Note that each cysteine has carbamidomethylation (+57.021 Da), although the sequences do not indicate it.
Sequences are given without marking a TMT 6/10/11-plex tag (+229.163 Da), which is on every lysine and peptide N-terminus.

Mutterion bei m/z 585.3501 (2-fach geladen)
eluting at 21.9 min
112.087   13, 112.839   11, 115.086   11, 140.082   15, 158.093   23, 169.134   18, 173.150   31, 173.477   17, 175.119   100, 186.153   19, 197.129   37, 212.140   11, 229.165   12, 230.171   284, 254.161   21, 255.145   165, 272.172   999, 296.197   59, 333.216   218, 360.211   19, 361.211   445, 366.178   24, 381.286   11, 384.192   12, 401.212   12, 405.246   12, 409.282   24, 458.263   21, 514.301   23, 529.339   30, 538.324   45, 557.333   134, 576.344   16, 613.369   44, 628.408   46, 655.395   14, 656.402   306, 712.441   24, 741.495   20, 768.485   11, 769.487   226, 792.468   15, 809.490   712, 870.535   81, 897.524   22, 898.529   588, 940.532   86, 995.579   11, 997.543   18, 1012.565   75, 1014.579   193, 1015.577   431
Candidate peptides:
1. MPVVIEPR [99%]
Theoretical neutral mass: 1168.6841 Da | Precursor mass error: +1.3 ppm | Matched intensity: 82% | Cleavages seen: 7 of 7 | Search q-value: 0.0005 | Order not fixed by the main ion series: none
Peak assignments:
* 112.09 = imm R-NH3
* 158.09 = y1-NH3
* 169.13 = internal-PV-CO
* 175.12 = y1
* 197.13 = internal-PV
* 230.17 = intact tag
* 254.16 = y2-H2O
* 255.15 = y2-NH3
* 272.17 = y2
* 296.20 = internal-PVV
* 333.22 = a1
* 361.21 = b1
* 384.19 = y3-NH3
* 401.21 = y3
* 405.25 = y7 2+
* 409.28 = internal-PVVI
* 458.26 = b2
* 514.30 = y4
* 529.34 = a3
* 538.32 = internal-PVVIE
* 557.33 = b3
* 576.34 = prec-H2O 2+
* 613.37 = y5
* 628.41 = a4
* 656.40 = b4
* 712.44 = y6
* 741.50 = a5
* 769.49 = b5
* 792.47 = y7-NH3
* 809.49 = y7
* 870.54 = a6
* 898.53 = b6
* 995.58 = b7

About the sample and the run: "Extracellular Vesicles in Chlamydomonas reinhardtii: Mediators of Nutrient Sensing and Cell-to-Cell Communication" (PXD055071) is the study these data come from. The specimen is from Chlamydomonas reinhardtii. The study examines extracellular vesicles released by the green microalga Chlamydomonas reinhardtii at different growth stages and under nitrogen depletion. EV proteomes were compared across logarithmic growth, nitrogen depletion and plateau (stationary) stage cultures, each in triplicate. The protease used was trypsin. Instrument and fragmentation method: Orbitrap Fusion, HCD.